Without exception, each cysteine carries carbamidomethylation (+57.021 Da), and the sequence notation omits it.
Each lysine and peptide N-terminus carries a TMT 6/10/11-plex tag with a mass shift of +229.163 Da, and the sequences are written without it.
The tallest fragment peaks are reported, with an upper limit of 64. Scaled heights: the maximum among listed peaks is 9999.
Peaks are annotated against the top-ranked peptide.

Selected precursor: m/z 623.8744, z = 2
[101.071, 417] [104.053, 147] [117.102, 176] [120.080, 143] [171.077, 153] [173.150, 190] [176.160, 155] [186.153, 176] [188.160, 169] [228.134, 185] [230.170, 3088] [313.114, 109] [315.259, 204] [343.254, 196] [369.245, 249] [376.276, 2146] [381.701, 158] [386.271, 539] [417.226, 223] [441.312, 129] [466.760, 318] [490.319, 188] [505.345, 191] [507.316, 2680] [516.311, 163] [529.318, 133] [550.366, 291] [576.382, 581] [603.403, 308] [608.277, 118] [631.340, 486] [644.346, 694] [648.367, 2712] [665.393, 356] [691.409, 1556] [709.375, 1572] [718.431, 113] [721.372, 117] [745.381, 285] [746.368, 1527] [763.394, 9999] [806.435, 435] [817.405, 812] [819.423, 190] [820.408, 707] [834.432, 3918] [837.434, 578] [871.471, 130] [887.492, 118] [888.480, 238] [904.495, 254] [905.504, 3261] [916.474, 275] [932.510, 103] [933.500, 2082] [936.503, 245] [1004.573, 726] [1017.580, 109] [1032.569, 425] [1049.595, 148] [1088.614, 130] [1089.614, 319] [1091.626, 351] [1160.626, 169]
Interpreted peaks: y1 +K at 376.276, y2 +N at 490.319, y3 +L at 603.403, y4 +D at 718.431, y6 +GE at 904.495, b1 +L at 343.254, b3 +GE at 529.318, b4 +D at 644.346, b6 +LN at 871.471, a1 at 315.259, intact tag at 230.170
First choice: LGEDLNK [0.90]
PTMs: only the fixed ones; Calculated mass: 1245.7334 Da; Precursor error: +0.6 ppm; Intensity explained: 15%; Source protein: Cytoplasmic dynein 1 heavy chain 1 (DYNC1H1, Q14204); Organism: Homo sapiens; Precursor neutral mass: 1245.734 Da; Order not shown by the fragments: G2-E3

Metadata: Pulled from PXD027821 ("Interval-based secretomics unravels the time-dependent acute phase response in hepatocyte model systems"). The biological material was derived from Homo sapiens. The study measures time-resolved protein secretion of the hepatocyte cell lines HepG2 and HepaRG after acute-phase stimulation with IL1b or IL6, using short serum-free collection windows over several days. It also tests ADAM and matrix metalloprotease inhibitors, such as TAPI-0, for their effect on cell surface shedding. Samples were multiplexed with TMT labels. Recorded for this sample: material: secretome (cell culture supernatant). The peptides result from digestion with trypsin. Recorded on Q Exactive.